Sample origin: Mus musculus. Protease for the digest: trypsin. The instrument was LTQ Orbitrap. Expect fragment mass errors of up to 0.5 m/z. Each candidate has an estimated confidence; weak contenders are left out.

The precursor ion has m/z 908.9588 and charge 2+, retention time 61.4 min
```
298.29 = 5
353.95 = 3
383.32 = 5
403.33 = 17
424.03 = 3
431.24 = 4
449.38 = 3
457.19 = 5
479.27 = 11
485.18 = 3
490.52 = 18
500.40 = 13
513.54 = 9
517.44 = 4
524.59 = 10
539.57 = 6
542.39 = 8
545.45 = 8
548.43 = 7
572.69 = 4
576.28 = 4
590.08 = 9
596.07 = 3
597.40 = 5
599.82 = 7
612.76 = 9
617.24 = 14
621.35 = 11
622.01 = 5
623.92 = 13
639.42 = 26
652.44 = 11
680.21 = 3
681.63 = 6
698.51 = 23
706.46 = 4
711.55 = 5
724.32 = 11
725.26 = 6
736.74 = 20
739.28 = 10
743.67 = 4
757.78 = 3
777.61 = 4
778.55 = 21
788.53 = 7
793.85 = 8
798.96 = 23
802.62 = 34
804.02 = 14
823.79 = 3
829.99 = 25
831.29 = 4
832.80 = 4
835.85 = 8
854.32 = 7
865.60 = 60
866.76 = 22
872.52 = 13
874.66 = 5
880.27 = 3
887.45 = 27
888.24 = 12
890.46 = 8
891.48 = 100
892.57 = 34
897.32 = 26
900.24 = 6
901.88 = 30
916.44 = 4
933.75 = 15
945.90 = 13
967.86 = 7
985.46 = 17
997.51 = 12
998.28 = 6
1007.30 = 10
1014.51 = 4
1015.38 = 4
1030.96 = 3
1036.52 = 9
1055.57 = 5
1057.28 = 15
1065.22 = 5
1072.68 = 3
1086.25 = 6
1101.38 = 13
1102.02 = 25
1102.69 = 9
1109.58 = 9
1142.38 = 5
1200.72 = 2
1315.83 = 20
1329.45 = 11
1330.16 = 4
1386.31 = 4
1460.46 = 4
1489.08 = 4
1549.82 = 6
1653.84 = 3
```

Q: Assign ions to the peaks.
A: 524.59 = y4; 639.42 = y5 +D; 802.62 = y6 +Y; 1200.72 = y10; 1315.83 = y11 +D; 431.24 = b4; 617.24 = b6 +AD; 916.44 = b9 +VSI; 1549.82 = b14; 698.51 = b7-H2O; 403.33 = a4; 997.51 = b10-H2O or y8-NH3; 900.24 = prec-H2O 2+

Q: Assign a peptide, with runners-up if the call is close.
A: YGPIADVSIVYDQQSR(+6.02) (firm)

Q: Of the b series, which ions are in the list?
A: b4, b6, b9 and b14.